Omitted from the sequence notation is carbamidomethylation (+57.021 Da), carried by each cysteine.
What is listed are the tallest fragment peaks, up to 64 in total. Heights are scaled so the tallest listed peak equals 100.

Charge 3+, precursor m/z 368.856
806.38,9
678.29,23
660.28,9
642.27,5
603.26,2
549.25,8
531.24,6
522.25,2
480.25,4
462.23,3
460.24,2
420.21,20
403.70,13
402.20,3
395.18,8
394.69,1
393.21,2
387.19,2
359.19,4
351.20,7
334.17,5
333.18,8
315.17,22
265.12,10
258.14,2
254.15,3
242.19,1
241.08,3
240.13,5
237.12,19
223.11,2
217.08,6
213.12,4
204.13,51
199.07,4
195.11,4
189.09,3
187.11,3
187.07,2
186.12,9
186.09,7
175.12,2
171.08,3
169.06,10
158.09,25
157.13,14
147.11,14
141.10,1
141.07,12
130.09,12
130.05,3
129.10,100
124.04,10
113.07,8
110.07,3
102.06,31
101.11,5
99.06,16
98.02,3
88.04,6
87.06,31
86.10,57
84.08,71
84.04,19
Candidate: NAIKEESEGK
Probability correct: 0.99
Other possibilities: none
Elemental formula: C45H77N13O19; Matched intensity: 80%; Backbone bonds with an ion: 8 of 9; Observed mass: 1103.546 Da; Order taken from the database: N1-A2
Ion assignments:
m/z 129.10: y_1-H2O
m/z 84.08: imm K-NH3
m/z 86.10: imm L/I
m/z 204.13: y_2
m/z 87.06: a_1
m/z 102.06: imm E
m/z 158.09: a_2
m/z 678.29: y_6
m/z 315.17: y_3-H2O
m/z 420.21: y_4
m/z 84.04: imm E-H2O
m/z 147.11: y_1
m/z 403.70: y_7++
m/z 130.09: y_1-NH3
m/z 169.06: b_2-NH3
m/z 186.12: y_2-H2O
m/z 660.28: y_6-H2O
m/z 806.38: y_7
m/z 549.25: y_5
m/z 395.18: y_7-NH3++
m/z 333.18: y_3
m/z 186.09: b_2
m/z 217.08: ES internal
m/z 531.24: y_5-H2O
m/z 240.13: KE-H2O internal
m/z 101.11: imm K
m/z 334.17: b_6-H2O++
m/z 199.07: ES-H2O internal
m/z 187.11: y_2-NH3
m/z 189.09: ES-CO internal
m/z 402.20: y_4-H2O
m/z 460.24: y_8++
m/z 258.14: KE internal
m/z 187.07: EG internal
m/z 387.19: KEE internal
m/z 394.69: y_7-H2O++
m/z 242.19: IK internal

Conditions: The sample under study is from Glycine max. Proteins were subjected to digestion with trypsin. For these measurements the instrument was Q Exactive HF.